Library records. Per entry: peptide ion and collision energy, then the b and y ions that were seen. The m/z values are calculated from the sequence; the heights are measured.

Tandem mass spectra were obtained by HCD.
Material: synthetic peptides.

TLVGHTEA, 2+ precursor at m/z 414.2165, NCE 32
- 215.139 [73] "b2"
- 307.151 [1] "y6^2+"
- 320.145 [10] "y3"
- 363.693 [2] "y7^2+"
- 457.204 [40] "y4"
- 508.288 [6] "b5"
- 514.226 [48] "y5"
- 609.336 [2] "b6"
- 613.294 [100] "y6"
- 726.378 [10] "y7"

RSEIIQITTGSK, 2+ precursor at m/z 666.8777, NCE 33
- 147.113 [54] "y1"
- 234.145 [54] "y2"
- 291.166 [77] "y3"
- 364.208 [23] "b6^2+"
- 373.183 [23] "b3"
- 392.214 [77] "y4"
- 420.751 [15] "b7^2+"
- 471.274 [23] "b8^2+"
- 486.267 [31] "b4"
- 493.262 [69] "y5"
- 599.351 [54] "b5"
- 606.346 [23] "y6"
- 727.410 [100] "b6"
- 734.404 [15] "y7"
- 840.494 [62] "b7"
- 847.488 [8] "y8"
- 941.541 [38] "b8"
- 1042.589 [23] "b9"
- 1099.611 [31] "b10"
- 1186.643 [31] "b11"

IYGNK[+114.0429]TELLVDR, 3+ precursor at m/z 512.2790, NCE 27
- 175.119 [22] "y1"
- 277.155 [28] "b2"
- 290.146 [28] "y2"
- 308.195 [7] "y5^2+"
- 389.214 [92] "y3"
- 396.206 [7] "b6^2+"
- 460.727 [5] "b7^2+"
- 502.298 [100] "y4"
- 517.269 [6] "b8^2+"
- 544.309 [11] "y8^2+"
- 601.330 [13] "y9^2+"
- 615.382 [84] "y5"
- 629.841 [66] "y10^2+"
- 690.357 [9] "b5"
- 711.373 [88] "y11^2+"
- 744.425 [52] "y6"
- 845.473 [45] "y7"
- 920.447 [27] "b7"
- 1033.531 [19] "b8"